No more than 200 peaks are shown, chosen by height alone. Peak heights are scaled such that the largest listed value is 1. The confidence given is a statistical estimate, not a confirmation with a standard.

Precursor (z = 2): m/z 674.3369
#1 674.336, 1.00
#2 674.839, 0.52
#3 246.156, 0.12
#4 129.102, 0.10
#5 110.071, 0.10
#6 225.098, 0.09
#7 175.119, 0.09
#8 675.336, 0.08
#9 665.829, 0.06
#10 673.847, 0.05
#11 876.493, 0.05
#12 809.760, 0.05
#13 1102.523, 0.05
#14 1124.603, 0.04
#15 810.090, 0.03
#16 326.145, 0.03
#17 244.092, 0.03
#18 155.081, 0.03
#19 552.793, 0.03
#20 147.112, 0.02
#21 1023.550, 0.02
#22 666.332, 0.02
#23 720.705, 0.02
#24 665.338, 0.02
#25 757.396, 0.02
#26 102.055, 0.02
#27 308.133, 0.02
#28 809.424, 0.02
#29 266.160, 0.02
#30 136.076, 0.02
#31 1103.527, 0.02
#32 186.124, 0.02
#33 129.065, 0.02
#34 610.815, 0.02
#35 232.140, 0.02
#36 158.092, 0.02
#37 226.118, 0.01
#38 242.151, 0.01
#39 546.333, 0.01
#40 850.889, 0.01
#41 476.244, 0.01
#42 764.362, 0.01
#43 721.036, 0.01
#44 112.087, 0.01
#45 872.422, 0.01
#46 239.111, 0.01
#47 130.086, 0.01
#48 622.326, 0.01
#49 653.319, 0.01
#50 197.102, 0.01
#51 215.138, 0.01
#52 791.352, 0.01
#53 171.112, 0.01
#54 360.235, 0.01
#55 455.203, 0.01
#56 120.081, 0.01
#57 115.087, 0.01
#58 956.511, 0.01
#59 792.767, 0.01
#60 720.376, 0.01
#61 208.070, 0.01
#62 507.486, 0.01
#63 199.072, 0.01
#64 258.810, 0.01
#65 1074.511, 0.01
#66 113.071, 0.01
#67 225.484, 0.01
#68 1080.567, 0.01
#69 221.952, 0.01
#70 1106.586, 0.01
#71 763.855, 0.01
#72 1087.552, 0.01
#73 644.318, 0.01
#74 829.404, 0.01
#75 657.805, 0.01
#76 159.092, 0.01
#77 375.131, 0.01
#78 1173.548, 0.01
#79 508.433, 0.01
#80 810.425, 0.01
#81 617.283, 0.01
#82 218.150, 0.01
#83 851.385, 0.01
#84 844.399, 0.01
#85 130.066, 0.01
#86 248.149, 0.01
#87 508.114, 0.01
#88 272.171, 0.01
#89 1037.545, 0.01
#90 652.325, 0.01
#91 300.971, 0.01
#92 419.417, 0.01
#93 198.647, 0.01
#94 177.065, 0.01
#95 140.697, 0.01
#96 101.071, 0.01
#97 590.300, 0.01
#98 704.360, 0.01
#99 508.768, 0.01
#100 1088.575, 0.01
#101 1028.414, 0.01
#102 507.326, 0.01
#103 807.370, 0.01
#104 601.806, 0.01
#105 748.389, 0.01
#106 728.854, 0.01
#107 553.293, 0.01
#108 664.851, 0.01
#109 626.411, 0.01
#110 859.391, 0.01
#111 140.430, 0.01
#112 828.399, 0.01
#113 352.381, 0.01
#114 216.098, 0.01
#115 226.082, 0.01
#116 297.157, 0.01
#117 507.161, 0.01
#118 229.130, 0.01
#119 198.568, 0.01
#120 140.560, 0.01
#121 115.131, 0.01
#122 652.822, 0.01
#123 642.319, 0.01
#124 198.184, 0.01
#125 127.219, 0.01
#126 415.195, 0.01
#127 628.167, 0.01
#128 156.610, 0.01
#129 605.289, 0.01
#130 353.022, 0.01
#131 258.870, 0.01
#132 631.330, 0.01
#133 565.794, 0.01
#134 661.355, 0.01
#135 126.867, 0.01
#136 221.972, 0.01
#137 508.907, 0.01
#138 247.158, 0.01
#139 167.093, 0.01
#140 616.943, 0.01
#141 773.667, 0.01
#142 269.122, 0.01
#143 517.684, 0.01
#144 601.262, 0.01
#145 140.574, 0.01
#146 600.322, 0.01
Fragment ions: y1 at 175.119, y2 at 246.156, y4 at 476.244, y5 at 605.289, y6 at 704.360, y9++ at 552.793, b2 at 244.092, b3 at 375.131, b5 at 644.318, b7 at 872.422, b9 at 1102.523, b10 at 1173.548, y1-NH3 at 158.092, y2-NH3 at 229.130, y8-NH3 at 956.511, y9-NH3 at 1087.552, b2-H2O at 226.082, a2 at 216.098, precursor-H2O++ at 665.338, precursor-NH3++ at 665.829, precursor++ at 674.336, E immonium at 102.055, R-NH3 immonium at 112.087, y2 isotope at 247.158, y9++ isotope at 553.293, precursor-NH3++ isotope at 666.332, precursor++ isotope at 674.839, precursor++ 2nd isotope at 675.336, b9 isotope at 1103.527
Likeliest peptide: NEMLRVETEAR (prob. 99%)
Formula: C54H94N18O20S | Calculated monoisotopic mass: 1346.6612 Da | Precursor error: -1.5 ppm | Explained intensity: 57% | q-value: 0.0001 | Observed mass: 1346.659 Da | Order taken from the database: N1-E2, L4-R5, T8-E9

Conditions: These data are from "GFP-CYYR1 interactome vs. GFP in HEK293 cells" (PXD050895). Organism(s): Homo sapiens. Recorded for this sample: strain: HEK293; material: cell lysate; extract: GFP-Trap affinity pull-down. Proteins were digested with trypsin. Acquired on Q Exactive HF-X with HCD.